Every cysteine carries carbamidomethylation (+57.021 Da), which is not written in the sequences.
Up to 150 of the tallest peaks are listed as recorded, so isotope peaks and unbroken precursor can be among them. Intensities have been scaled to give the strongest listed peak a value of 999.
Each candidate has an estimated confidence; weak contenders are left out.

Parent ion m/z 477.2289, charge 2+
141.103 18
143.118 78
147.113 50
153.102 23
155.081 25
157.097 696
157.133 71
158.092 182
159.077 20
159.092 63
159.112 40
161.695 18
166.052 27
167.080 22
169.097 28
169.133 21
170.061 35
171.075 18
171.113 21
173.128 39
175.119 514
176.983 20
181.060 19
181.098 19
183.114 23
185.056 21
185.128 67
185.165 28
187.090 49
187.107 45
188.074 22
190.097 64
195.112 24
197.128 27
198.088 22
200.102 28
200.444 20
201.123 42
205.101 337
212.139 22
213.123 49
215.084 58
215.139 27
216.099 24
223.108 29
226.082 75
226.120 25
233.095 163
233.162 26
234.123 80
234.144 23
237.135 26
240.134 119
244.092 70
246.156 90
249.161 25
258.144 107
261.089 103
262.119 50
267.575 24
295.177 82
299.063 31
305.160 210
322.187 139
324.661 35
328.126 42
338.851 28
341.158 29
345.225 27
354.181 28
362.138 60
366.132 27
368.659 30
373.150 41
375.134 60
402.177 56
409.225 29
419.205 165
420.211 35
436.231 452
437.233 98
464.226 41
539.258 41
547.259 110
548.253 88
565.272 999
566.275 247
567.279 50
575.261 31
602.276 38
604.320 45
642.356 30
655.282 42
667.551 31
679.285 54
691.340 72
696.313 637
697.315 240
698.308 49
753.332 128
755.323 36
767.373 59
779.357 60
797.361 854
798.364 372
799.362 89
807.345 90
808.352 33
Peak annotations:
ion	m/z
y1 +R	175.119
y2 +F	322.187
y3 +N	436.231
y4 +E	565.272
y5 +M	696.313
y6 +T	797.361
b2 +GV	157.097
b3 +T	258.144
y1-NH3	158.092
y2-NH3	305.160
y3-NH3	419.205
y4-H2O	547.259
y5-NH3	679.285
y6-H2O	779.357
b3-H2O	240.134
int(VT-CO)	173.128
int(VT-H2O)	183.114
int(VT)	201.123
int(TM-CO)	205.101
int(TM-H2O)	215.084
int(EN-CO)	216.099
int(EN-H2O)	226.082
int(TM)	233.095
int(NF-CO)	234.123
int(EN)	244.092
int(ME)	261.089
int(NF)	262.119
int(TME)	362.138
int(MEN)	375.134
y3-NH3 13C	420.211
y3 13C	437.233
y4 13C	566.275
y4 13C2	567.279
y5 13C	697.315
y6 13C	798.364
y6 13C2	799.362
Best candidate: GVTMENFR
Match probability: 99%
Modified residues: none; Molecular formula: C40H64N12O13S; Explained intensity: 73%; Backbone bonds with an ion: 6 of 7; Organism: Madurella mycetomatis; Neutral mass: 952.443 Da; Order not fixed by the main ion series: G1-V2

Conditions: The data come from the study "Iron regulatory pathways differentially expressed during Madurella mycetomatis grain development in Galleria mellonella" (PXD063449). Sample: Madurella mycetomatis. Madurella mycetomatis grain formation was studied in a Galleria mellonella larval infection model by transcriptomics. Recorded for this sample: strain: MM55; material: mycelia; treatment: iron limitation; time: 7 days; medium: iron-deplete yeast nitrogen base with glucose and glutamine, pH 6.5; extract: SDS lysate, FASP tryptic digest. Protease: trypsin. Mass spectrometer Q Exactive, fragmentation HCD.